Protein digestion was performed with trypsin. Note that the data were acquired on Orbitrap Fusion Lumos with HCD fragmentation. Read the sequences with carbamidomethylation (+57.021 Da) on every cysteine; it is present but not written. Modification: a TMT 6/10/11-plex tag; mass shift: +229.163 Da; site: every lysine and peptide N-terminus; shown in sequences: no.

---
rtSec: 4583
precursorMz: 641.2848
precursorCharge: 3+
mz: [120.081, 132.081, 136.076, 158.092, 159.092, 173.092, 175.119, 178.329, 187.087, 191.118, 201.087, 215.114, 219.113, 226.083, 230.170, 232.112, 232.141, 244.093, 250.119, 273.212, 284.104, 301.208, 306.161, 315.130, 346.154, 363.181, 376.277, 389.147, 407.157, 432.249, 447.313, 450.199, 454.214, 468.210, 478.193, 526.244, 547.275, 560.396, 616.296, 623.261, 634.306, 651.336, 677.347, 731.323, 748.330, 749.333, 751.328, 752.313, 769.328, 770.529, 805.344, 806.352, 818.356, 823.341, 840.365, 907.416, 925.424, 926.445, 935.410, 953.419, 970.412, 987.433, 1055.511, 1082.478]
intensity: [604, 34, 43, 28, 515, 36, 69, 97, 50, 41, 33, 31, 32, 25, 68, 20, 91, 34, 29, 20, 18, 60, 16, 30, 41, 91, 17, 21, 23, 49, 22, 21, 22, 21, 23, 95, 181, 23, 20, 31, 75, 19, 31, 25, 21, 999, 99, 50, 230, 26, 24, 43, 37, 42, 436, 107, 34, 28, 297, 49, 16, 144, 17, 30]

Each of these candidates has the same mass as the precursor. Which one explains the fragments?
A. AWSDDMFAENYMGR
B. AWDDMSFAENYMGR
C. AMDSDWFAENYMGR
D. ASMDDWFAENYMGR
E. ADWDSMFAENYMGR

Answer: C, AMDSDWFAENYMGR.

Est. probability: 0.99
Ion assignments: Imm-F = 120.081 | Imm-Y = 136.076 | y1-NH3 = 158.092 | Imm-W = 159.092 | internal AE-CO = 173.092 | y1 = 175.119 | internal FA-CO = 191.118 | internal AE = 201.087 | y2-NH3 = 215.114 | internal FA = 219.113 | internal EN-H2O = 226.083 | intact tag = 230.170 | y2 = 232.141 | internal EN = 244.093 | a1 = 273.212 | b1 = 301.208 | internal AEN = 315.130 | y3-NH3 = 346.154 | y3 = 363.181 | internal SDW = 389.147 | internal ENY = 407.157 | b2 = 432.249 | internal AENY = 478.193 | y4 = 526.244 | b3 = 547.275 | b4-H2O = 616.296 | y5-NH3 = 623.261 | b4 = 634.306 | b5-H2O = 731.323 | b5 = 749.333 | y6 = 769.328 | y7-NH3 = 823.341 | y7 = 840.365 | a6 = 907.416 | b6 = 935.410 | y8-NH3 = 970.412 | y8 = 987.433 | b7 = 1082.478